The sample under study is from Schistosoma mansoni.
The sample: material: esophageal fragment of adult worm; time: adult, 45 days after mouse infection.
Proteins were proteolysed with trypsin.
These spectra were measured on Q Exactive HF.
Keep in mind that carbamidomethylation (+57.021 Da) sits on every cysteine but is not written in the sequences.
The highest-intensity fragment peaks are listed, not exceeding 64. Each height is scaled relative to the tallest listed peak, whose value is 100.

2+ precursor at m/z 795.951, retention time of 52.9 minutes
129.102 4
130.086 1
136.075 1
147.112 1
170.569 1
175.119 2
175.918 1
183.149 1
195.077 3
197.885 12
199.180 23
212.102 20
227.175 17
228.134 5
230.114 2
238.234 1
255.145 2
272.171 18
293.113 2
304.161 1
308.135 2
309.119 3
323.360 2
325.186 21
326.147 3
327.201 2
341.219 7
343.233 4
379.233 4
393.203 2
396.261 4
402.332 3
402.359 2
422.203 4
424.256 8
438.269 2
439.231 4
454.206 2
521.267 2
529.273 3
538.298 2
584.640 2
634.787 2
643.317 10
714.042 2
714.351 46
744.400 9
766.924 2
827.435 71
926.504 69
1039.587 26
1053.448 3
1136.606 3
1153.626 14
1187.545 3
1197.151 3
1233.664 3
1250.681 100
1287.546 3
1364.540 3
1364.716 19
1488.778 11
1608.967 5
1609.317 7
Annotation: 175.119 -> y1+; 199.180 -> a2+; 212.102 -> internal NP; 227.175 -> b2+; 228.134 -> internal IN; 255.145 -> y2-NH3+; 272.171 -> y2+; 325.186 -> internal INP; 326.147 -> internal NPN; 327.201 -> internal NLV; 341.219 -> b3+; 424.256 -> internal PNLV; 438.269 -> b4+; 439.231 -> internal INPN; 529.273 -> y4+; 643.317 -> y5+; 714.351 -> y6+; 827.435 -> y7+; 926.504 -> y8+; 1039.587 -> y9+; 1136.606 -> y10-NH3+; 1153.626 -> y10+; 1233.664 -> y11-NH3+; 1250.681 -> y11+; 1364.716 -> y12+
First choice: LINPNLVIANQEPR (confidence 0.99)
Modified residues: none | Chemical formula: C70H119N21O21 | Calculated mass: 1589.8889 Da | Share of listed intensity explained: 80% | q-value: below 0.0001 | Neutral mass: 1589.887 Da | Residues the ladder does not order: Q11-E12